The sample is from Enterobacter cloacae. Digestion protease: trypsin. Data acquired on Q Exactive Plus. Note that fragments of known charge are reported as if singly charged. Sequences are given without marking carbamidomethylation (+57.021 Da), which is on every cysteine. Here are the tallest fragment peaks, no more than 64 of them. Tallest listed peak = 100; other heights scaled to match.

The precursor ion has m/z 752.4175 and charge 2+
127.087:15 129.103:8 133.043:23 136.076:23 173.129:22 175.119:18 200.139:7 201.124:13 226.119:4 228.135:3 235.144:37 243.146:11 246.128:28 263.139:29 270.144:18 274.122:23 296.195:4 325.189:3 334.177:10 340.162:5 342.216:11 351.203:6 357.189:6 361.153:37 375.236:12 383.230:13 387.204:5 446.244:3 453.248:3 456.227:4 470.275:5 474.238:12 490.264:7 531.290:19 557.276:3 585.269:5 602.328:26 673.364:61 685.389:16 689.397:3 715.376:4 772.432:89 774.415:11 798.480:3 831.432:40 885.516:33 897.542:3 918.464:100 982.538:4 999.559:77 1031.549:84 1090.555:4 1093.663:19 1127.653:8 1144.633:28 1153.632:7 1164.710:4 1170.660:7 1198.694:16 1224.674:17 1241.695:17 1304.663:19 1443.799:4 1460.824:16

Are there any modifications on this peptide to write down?
Yes. Present: carbamylation on K4.

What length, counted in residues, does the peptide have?
A total of 14 residues.

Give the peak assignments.
175.119 [y1 +R] | 531.290 [y5] | 602.328 [y6 +A] | 673.364 [y7 +A] | 772.432 [y8 +V] | 885.516 [y9 +I] | 999.559 [y10 +N] | 1170.660 [y11 +K[+43.0058]] | 1241.695 [y12 +A] | 263.139 [b2 +YV] | 334.177 [b3 +A] | 982.538 [y10-NH3] | 1153.632 [y11-NH3] | 1224.674 [y12-NH3] | 715.376 [b6-NH3] | 235.144 [a2] | 200.139 [int NI-CO] | 228.135 [int NI] | 243.146 [int AK[+43.0058]] | 342.216 [int VAK[+43.0058]] | 357.189 [int AK[+43.0058]N] | 470.275 [int AK[+43.0058]NI] | 136.076 [immonium Y]

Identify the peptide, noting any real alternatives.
{"YVAK[+43.0058]NIVAAGLADR": 0.90}

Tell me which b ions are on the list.
b2 and b3.

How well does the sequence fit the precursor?
The expected m/z is 752.4175, making the error -0.1 ppm.